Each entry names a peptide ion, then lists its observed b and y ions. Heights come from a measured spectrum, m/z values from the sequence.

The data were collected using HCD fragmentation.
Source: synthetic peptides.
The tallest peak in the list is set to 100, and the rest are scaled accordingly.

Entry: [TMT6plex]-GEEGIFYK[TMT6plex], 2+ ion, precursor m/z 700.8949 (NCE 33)
287.192[30] = b1
376.276[100] = y1
416.234[59] = b2
539.339[50] = y2
545.277[51] = b3
602.298[42] = b4
686.407[56] = y3
715.382[54] = b5
799.492[7] = y4
856.513[26] = y5
862.451[29] = b6
985.556[13] = y6
1025.514[13] = b7
1114.598[3] = y7

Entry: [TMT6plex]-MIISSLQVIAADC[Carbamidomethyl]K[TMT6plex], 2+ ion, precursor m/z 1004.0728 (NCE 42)
361.211[100] = b1
376.276[17] = y1
474.295[67] = b2
536.306[49] = y2
587.379[30] = b3
651.333[11] = y3
674.411[18] = b4
722.370[11] = y4
761.443[18] = b5
793.408[13] = y5
874.527[7] = b6
906.492[8] = y6
1002.586[14] = b7
1005.560[4] = y7
1101.654[4] = b8
1214.738[1] = b9

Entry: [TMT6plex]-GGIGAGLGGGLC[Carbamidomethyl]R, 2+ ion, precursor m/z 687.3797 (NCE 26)
175.119[89] = y1
287.192[20] = b1
335.150[12] = y2
344.213[23] = b2
457.297[94] = b3
514.319[24] = b4
585.356[61] = b5
619.298[19] = y6
642.377[69] = b6
732.382[17] = y7
755.461[68] = b7
789.404[45] = y8
869.504[19] = b9
917.462[100] = y10
1039.610[87] = b11
1087.568[24] = y12
1199.640[28] = b12

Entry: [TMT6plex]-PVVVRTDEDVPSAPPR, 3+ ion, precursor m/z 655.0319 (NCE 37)
175.119[17] = y1
272.172[6] = y2
312.677[10] = y6^2
369.224[25] = y3
390.768[8] = b5^2
426.291[12] = b2
440.262[9] = y4
498.806[44] = b7^2
525.360[23] = b3
527.294[12] = y5
563.327[8] = b8^2
620.840[100] = b9^2
624.346[50] = y6
624.428[7] = b4
670.375[21] = b10^2
718.901[6] = b11^2
723.415[58] = y7
762.417[17] = b12^2
769.402[3] = y14^2
797.936[13] = b13^2
818.936[2] = y15^2
838.442[7] = y8
894.988[3] = b15^2
967.484[11] = y9
1183.559[3] = y11
1240.673[3] = b9
1339.742[1] = b10

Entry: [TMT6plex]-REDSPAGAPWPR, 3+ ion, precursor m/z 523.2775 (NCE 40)
175.119[19] = y1
193.639[7] = b1^2
258.161[7] = b2^2
272.172[18] = y2
278.156[7] = y4^2
315.674[100] = b3^2
359.190[9] = b4^2
386.271[2] = b1
407.716[6] = b5^2
443.235[6] = b6^2
458.251[9] = y3
471.746[25] = b7^2
507.264[21] = b8^2
555.304[28] = y4
555.791[5] = b9^2
626.341[4] = y5
630.341[8] = b3
648.830[1] = b10^2
683.362[21] = y6
697.357[1] = b11^2
717.373[2] = b4
754.399[14] = y7
851.452[17] = y8
938.484[18] = y9
942.484[6] = b7
1013.521[7] = b8
1053.511[1] = y10
1182.554[1] = y11

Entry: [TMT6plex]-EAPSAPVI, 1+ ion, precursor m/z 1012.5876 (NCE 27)
328.223[12] = y3
359.213[15] = b1
399.260[3] = y4
430.250[50] = b2
527.303[4] = b3
583.345[19] = y6
614.335[18] = b4
654.382[13] = y7
685.372[100] = b5
782.425[3] = b6
881.493[22] = b7